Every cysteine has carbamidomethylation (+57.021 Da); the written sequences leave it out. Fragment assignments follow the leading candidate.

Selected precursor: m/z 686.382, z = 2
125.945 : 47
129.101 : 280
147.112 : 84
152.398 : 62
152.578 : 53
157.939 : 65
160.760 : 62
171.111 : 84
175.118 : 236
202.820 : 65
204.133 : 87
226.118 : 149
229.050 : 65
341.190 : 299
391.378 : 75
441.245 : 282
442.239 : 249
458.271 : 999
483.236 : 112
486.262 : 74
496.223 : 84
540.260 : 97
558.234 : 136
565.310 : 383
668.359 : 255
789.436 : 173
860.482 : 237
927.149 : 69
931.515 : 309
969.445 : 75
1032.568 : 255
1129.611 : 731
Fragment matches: y1 +R at 175.118; y8 at 931.515; y9 +T at 1032.568; y10 +P at 1129.611; y10++ at 565.310; b4 at 441.245; b2-NH3 at 226.118
Match: KNPTEIDALSKR
How sure: weak
Could also be: KNTPEIDALSKR, very weak
The order of two neighbouring residues is in doubt.
Measured neutral mass: 1370.749 Da

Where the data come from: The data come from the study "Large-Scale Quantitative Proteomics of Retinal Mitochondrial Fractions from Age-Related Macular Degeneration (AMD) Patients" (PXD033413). Organism: Homo sapiens. Sample details: material: retinal pigment epithelium, organelle-enriched fraction; clinical group: no AMD (Minnesota Grading System stage 1). The peptides result from digestion with trypsin. Instrument | Orbitrap Fusion Lumos.